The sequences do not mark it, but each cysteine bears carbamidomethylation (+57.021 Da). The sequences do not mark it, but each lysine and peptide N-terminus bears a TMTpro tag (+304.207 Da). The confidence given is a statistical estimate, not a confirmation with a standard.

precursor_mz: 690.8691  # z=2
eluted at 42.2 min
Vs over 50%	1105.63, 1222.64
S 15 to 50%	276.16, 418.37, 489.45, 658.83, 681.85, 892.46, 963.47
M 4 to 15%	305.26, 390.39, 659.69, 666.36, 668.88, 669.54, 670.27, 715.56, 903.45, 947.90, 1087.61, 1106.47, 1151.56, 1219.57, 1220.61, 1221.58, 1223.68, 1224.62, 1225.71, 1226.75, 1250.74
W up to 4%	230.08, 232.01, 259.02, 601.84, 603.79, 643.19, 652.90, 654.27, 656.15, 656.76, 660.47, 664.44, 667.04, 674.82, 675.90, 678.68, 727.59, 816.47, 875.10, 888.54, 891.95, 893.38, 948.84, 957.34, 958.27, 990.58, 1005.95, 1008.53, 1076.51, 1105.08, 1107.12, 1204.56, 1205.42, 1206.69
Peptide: LAPETSSDTR
Confidence: 0.99
Mods: only the fixed ones
Formula: C51[13C]7H98N14[15N]2O22
Calculated mass: 1379.7217 Da
Mass error: +1.4 ppm
Cleavages seen: 8 of 9
Species: Mus musculus
Stretches of unproven order: P3-E4
Fragment matches: {"y2": 276.16, "y6": 666.36, "y8": 892.46, "y9": 963.47, "b1": 418.37, "b2": 489.45, "b4": 715.56, "b5": 816.47, "b6": 903.45, "b7": 990.58, "b8": 1105.63, "b9": 1206.69, "b8-H2O": 1087.61, "a1": 390.39, "parent-H2O²⁺": 681.85, "y8 13C": 893.38, "b8 13C": 1106.47}

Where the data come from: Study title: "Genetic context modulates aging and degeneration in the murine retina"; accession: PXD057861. The sample analysed here came from Mus musculus. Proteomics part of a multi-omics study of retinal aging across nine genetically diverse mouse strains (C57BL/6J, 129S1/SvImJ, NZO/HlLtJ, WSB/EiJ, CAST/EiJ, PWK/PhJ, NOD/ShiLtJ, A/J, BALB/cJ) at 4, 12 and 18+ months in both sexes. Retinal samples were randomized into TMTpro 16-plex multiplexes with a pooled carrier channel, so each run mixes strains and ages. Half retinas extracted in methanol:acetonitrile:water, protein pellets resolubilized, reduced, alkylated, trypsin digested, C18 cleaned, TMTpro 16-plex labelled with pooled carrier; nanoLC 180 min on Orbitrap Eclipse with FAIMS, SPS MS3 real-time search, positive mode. Sample details: material: retina; mixed conditions: nine mouse strains at 4, 12 and 18 months, both sexes, plus pooled carrier channel. The protein sample was treated with trypsin for digestion. Recorded with CID fragmentation (instrument: Orbitrap Eclipse). Fragment tolerance: 0.5 m/z.